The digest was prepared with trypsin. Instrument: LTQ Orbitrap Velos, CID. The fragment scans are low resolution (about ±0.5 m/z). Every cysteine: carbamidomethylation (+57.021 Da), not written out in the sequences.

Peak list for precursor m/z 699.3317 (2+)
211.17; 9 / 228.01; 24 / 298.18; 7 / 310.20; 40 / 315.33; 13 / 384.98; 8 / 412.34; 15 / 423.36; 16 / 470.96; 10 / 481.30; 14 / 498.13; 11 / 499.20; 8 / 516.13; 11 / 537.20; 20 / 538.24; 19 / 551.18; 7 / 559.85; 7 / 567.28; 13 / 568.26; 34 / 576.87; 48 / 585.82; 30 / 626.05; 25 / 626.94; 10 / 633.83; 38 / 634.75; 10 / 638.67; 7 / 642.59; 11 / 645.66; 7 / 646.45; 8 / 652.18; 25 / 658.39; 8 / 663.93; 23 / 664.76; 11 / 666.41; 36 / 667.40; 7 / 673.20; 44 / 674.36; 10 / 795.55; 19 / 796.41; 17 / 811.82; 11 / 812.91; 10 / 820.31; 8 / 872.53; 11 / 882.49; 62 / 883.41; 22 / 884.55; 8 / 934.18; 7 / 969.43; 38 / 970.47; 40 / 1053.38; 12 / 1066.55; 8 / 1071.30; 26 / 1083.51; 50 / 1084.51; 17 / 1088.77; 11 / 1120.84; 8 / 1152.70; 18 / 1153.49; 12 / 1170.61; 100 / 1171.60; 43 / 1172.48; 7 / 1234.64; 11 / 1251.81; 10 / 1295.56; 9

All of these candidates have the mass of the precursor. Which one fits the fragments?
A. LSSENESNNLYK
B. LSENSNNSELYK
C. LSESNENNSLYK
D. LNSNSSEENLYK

D
Matched b and y ions by option: 6 for A, 6 for B, 5 for C and 16 for D.

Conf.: 0.99
Fragment annotation: 211.17 = b2-NH3 | 228.01 = b2 | 298.18 = b3-NH3 | 310.20 = y2 | 315.33 = b3 | 412.34 = b4-NH3 | 423.36 = y3 | 516.13 = b5 | 537.20 = y4 | 585.82 = y10 2+ | 633.83 = y11-H2O 2+ | 666.41 = y5 | 667.40 = y5 isotope | 795.55 = y6 | 882.49 = y7 | 883.41 = y7 isotope | 969.43 = y8 | 1083.51 = y9 | 1084.51 = y9 isotope | 1170.61 = y10 | 1171.60 = y10 isotope | 1234.64 = b11-NH3